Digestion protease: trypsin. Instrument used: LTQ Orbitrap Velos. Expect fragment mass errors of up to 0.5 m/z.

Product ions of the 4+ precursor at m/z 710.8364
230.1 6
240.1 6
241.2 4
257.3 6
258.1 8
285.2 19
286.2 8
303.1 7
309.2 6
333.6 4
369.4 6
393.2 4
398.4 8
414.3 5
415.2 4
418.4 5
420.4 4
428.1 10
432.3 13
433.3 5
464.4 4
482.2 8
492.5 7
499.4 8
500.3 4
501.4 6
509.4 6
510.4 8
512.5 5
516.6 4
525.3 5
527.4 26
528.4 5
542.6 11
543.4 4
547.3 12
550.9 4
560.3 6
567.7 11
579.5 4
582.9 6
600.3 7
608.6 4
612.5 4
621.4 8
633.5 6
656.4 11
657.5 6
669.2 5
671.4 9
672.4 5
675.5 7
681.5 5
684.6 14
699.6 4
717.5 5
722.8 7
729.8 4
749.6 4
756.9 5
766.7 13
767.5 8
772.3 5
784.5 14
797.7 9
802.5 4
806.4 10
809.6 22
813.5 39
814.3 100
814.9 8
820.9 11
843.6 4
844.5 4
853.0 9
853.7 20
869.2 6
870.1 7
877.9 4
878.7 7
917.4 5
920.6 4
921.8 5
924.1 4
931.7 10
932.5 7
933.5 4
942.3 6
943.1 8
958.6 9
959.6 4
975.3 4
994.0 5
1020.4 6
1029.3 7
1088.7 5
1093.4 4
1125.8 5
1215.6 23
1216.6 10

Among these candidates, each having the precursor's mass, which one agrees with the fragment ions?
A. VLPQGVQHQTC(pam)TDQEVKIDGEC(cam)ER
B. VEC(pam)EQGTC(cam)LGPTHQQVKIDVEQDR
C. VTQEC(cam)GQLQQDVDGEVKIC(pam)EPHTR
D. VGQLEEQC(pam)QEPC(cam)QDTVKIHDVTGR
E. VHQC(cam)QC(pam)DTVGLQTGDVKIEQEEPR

The answer is D. How many b and y ions match? 8 for A, 12 for B, 7 for C, 27 for D and 14 for E.

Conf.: 0.90
Assignments:
ion	m/z
a3	257.3
b3	285.2
b4	398.4
y4	432.3
y4 isotope	433.3
b5-NH3 or y13 3+	510.4
b5	527.4
b5 isotope	528.4
y5	547.3
b6	656.4
b6 isotope	657.5
y6	684.6
b7	784.5
y7	797.7
y14 2+	813.5
y21 3+	853.0
b8 or b16 2+	958.6
y10	1125.8
b10	1215.6
b10 isotope	1216.6